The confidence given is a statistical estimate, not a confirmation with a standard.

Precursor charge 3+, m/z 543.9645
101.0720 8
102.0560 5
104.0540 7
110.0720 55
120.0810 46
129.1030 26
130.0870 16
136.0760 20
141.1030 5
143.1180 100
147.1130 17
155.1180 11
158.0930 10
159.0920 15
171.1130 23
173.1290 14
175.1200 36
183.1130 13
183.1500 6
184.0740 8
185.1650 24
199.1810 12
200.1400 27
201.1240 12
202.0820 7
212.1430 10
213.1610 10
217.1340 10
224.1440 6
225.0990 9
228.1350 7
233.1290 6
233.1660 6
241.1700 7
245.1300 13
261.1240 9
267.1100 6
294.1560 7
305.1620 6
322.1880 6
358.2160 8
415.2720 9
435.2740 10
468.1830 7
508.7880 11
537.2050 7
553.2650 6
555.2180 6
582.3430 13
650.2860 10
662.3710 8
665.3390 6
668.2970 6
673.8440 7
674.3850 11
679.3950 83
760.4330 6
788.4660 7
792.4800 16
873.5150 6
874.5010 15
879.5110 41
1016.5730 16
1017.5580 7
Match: GLLSNEHSIPFLFR
Conf.: firm, 99%
Could also be: -
Elemental formula: C76H116N20O20
Monoisotopic mass: 1628.8675 Da
Precursor error: +2.6 ppm
Intensity explained: 63%
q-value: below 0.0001
From protein: C6 transcription factor (NCU00155, Q7RXQ3)
Protein positions: 278-291
Precursor neutral mass: 1628.872 Da
Peak assignments: 102.0560 immonium E | 110.0720 immonium H | 120.0810 immonium F | 143.1180 a2 | 158.0930 y1-NH3 | 171.1130 b2 | 173.1290 internal LS-CO | 175.1200 y1 | 183.1130 internal LS-H2O | 184.0740 internal SN-H2O | 201.1240 internal LS | 202.0820 internal SN | 217.1340 internal PF-CO | 225.0990 internal HS | 245.1300 internal PF | 267.1100 internal EH | 305.1620 y2-NH3 | 322.1880 y2 | 358.2160 internal IPF | 435.2740 y3 | 468.1830 internal SNEH | 508.7880 y8++ | 582.3430 y4 | 662.3710 y5-NH3 | 665.3390 y11-NH3++ | 673.8440 y11++ | 679.3950 y5 | 792.4800 y6 | 879.5110 y7 | 1016.5730 y8

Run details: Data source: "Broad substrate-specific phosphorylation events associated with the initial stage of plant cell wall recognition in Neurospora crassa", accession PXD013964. Species of origin: Neurospora crassa. Sample conditions: strain: FGSC 2489; genotype: wild type; medium: Vogel's salts, pre-grown on 2% sucrose; treatment: cellobiose; dose: 0.5%; time: 2 minute. Proteins were subjected to digestion with trypsin. Acquired on Q Exactive.